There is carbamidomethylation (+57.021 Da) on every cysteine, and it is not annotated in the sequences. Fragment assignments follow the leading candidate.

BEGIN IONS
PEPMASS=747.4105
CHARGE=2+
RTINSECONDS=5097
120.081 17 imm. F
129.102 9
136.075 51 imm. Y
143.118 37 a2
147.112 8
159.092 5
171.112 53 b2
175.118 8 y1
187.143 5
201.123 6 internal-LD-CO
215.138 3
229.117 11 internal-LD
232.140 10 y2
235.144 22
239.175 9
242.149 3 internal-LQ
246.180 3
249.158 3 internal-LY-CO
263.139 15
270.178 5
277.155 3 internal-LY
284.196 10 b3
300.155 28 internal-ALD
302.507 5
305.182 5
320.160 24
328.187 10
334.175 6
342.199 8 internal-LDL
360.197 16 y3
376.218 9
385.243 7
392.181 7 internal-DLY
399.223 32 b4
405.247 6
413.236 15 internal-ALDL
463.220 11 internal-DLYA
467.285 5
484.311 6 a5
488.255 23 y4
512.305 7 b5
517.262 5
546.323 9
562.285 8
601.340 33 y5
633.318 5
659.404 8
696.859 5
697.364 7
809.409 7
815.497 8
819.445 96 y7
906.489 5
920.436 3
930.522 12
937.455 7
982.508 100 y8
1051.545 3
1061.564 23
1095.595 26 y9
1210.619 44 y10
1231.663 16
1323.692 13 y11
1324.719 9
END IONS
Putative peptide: VALDLYAFLQQGR, probability 0.99
Precursor error: +1.8 ppm | Explained intensity: 69% | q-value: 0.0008 | Measured neutral mass: 1492.806 Da

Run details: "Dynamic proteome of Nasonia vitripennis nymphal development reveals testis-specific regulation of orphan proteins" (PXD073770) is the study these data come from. The sample comes from Nasonia vitripennis. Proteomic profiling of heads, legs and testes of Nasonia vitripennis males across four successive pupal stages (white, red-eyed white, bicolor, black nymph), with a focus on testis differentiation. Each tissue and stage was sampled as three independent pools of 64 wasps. The peptides come from proteins digested with trypsin. Acquisition was done on Q Exactive HF.